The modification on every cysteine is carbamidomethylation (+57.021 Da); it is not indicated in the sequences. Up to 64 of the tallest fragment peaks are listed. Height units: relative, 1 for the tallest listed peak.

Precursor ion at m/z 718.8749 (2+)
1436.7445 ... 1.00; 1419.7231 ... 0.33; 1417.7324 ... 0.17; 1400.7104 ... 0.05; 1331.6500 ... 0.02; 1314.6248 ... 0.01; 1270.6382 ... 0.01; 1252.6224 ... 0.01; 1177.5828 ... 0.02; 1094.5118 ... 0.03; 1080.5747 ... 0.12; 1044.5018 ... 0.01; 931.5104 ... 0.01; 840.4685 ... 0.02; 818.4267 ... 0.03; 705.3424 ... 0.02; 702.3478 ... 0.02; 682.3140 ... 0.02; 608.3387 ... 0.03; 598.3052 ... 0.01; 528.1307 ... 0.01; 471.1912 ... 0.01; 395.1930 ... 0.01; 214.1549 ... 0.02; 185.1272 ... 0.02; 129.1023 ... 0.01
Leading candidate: QLDMILDEQR(+10)R(+10) (0.80)
Observed mass: 1435.735 Da
Fragment matches: y1 185.1272 | a2 214.1549 | b4-NH3 471.1912 | y9^2+ 598.3052 | y4 608.3387 | y8 1080.5747 | y9-H2O 1177.5828 | b10 1252.6224 | precursor 1436.7445

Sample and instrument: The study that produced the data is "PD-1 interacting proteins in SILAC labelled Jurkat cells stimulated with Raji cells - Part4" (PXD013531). Organism of origin: Homo sapiens. Sample details: strain: Jurkat T cells with heavy-labelled Raji B cells; material: PD-1-OST affinity-purified complexes from cell lysate; extract: Strep-Tactin affinity purification. Proteolytic enzyme: trypsin. The instrument was Orbitrap Fusion Lumos. Fragment m/z values are singly charged equivalents where a charge could be assigned, and as recorded otherwise.